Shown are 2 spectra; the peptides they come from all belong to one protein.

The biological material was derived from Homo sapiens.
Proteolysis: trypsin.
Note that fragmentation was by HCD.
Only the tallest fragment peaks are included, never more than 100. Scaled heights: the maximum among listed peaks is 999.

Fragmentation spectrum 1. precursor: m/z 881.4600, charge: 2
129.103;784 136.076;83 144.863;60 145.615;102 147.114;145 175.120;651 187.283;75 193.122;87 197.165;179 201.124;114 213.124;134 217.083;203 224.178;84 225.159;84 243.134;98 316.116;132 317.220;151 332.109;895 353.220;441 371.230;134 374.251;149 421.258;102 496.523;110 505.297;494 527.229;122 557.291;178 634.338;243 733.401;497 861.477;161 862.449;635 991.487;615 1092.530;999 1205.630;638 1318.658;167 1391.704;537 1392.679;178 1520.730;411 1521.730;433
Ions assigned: 175.120 [y1] | 224.178 [b2-H2O] | 225.159 [b2-NH3] | 243.134 [internal-LE] | 316.116 [internal-EGE] | 353.220 [b3-H2O] | 371.230 [b3] | 374.251 [y3] | 505.297 [y4] | 557.291 [b5] | 634.338 [y5] | 733.401 [y6] | 862.449 [y7] | 991.487 [y8] | 1092.530 [y9] | 1205.630 [y10] | 1391.704 [y12] | 1520.730 [y13] | 1521.730 [y13 iso1]
Putative IDs:
1. KLEGELTEEVEMAKR: confident

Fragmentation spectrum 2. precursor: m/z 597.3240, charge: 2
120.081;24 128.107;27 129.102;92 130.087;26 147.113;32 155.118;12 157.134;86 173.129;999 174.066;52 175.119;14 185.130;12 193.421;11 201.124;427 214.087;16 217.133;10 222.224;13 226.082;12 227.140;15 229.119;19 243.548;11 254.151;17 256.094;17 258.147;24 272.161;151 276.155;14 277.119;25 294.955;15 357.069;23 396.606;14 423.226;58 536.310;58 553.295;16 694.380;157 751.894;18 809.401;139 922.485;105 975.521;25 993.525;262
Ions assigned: 120.081 [Imm-F] | 129.102 [y1-H2O] | 130.087 [y1-NH3] | 147.113 [y1] | 157.134 [internal-AL-CO] | 173.129 [a2] | 185.130 [internal-AL] | 201.124 [b2] | 229.119 [internal-LD] | 254.151 [b3-H2O] | 258.147 [y2-H2O] | 272.161 [b3] | 276.155 [y2] | 277.119 [internal-FQ(deam)] | 423.226 [y3] | 536.310 [y4] | 694.380 [y6] | 809.401 [y7] | 922.485 [y8] | 975.521 [y9-H2O] | 993.525 [y9]
Putative IDs:
1. TVALDGTLFQ(deam)K: confident

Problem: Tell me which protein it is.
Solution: Structural maintenance of chromosomes protein 1A (SMC1A, Q14683).

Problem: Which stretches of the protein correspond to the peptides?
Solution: KLEGELTEEVEMAKR (454-468), TVALDGTLFQK (638-648).

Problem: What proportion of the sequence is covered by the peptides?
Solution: 26 of the 1233 residues, or 2%.